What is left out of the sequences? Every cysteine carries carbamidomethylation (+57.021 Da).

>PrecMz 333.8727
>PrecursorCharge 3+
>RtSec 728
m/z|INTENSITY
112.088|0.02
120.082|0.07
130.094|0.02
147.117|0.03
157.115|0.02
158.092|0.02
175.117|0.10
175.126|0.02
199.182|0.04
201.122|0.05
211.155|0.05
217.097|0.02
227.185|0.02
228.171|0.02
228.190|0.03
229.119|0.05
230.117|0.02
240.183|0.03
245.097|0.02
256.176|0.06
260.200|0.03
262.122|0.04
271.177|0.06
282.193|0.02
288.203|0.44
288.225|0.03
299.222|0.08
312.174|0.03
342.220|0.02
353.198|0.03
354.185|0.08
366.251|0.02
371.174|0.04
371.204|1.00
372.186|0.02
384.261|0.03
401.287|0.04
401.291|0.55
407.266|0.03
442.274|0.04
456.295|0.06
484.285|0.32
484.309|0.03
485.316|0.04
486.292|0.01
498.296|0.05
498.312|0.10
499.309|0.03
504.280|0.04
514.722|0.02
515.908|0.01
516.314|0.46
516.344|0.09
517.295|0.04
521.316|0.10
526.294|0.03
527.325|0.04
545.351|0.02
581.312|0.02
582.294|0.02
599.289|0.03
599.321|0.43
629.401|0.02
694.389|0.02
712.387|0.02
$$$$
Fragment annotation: 112.088: imm R-17 | 158.092: y1-17 | 175.117: y1 | 201.122: int. DI-28 | 229.119: int. DI | 256.176: b2 | 271.177: y2-17 | 288.203: y2 | 353.198: b3-18 | 371.204: b3 | 384.261: y3-17 | 401.287: y3 | 456.295: a4 | 484.285: b4 | 498.296: y4-18 | 516.314: y4 | 581.312: b5-18 | 582.294: b5-17 | 599.321: b5 | 629.401: y5 | 694.389: b6-18 | 712.387: b6
Peptide matches:
* RVDIDLLR (very high)
PTMs: none | Monoisotopic mass: 998.5873 Da | Precursor error: +9.0 ppm | Explained intensity: 61% | Backbone bonds with an ion: 6 of 7 | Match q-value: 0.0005 | Precursor neutral mass: 998.596 Da

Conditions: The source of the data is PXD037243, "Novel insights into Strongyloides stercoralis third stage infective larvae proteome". Taxonomy: Strongyloides stercoralis. Recorded for this sample: material: infective third-stage larvae (iL3); time: 3 days agar plate culture; extract: RapiGest SF in TEAB lysate, tryptic digest. Peptides were produced with trypsin as the protease. Spectra were acquired on TripleTOF 5600.